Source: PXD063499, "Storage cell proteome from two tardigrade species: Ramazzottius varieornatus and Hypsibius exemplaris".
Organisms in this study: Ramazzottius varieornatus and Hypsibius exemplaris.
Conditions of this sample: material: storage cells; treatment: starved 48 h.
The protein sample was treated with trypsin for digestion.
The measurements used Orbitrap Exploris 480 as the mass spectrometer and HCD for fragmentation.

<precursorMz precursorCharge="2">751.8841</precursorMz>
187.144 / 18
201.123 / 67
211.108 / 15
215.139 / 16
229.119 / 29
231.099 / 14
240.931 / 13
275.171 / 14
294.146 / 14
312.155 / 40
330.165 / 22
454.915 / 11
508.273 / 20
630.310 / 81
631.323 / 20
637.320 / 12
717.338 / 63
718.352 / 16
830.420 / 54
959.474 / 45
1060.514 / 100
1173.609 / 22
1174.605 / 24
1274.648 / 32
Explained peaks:
  275.171 y2 +QK
  630.310 y5 +PEE
  717.338 y6 +S
  830.420 y7 +L
  959.474 y8 +E
  1060.514 y9 +T
  1173.609 y10 +L
  1274.648 y11 +T
  229.119 b2 +EV
  330.165 b3 +T
  211.108 b2-H2O
  312.155 b3-H2O
  201.123 a2
  187.144 int(TL-CO)
  215.139 int(TL)
  231.099 int(TE)
  1174.605 y10 M+1
Putative peptide: EVTLTELSPEEQK
Estimated probability: 0.99
Theoretical neutral mass: 1501.7512 Da
Share of listed intensity explained: 86%
Bond coverage: 8 of 12
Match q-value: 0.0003
Source protein: 10-formyltetrahydrofolate dehydrogenase (RvY_05615-1, A0A1D1UW71)
Protein positions: 312-324
Organism: Ramazzottius varieornatus
Order taken from the database: E1-V2, P9-E11, Q12-K13